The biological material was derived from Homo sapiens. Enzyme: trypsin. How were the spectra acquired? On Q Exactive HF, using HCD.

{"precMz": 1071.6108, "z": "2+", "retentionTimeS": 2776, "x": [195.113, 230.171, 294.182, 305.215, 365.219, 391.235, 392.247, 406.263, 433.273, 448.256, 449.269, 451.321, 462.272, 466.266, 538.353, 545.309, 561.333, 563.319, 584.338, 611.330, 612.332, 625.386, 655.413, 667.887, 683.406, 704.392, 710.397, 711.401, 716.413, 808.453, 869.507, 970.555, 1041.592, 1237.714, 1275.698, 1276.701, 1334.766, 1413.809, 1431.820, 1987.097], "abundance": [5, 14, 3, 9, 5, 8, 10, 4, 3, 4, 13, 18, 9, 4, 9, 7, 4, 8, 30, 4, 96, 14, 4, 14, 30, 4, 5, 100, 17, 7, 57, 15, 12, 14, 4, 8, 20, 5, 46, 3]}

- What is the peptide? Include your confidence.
  [+304.2071]-SGYVPPPVATPFSSK[+304.2071] (0.99)

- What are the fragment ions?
  195.113: int. PP
294.182: int. VPP
305.215: tag ion
365.219: int. PPVA
391.235: int. VPPP
392.247: b1
449.269: b2
451.321: y1
462.272: int. PPPVA
466.266: int. PPVAT
538.353: y2
563.319: int. PPPVAT
584.338: a3
612.332: b3
625.386: y3
667.887: y10++
683.406: a4
711.401: b4
716.413: y11++
808.453: b5
869.507: y5
970.555: y6
1041.592: y7
1237.714: y9
1334.766: y10
1413.809: y11-H2O
1431.820: y11

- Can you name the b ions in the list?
  b1, b2, b3, b4 and b5.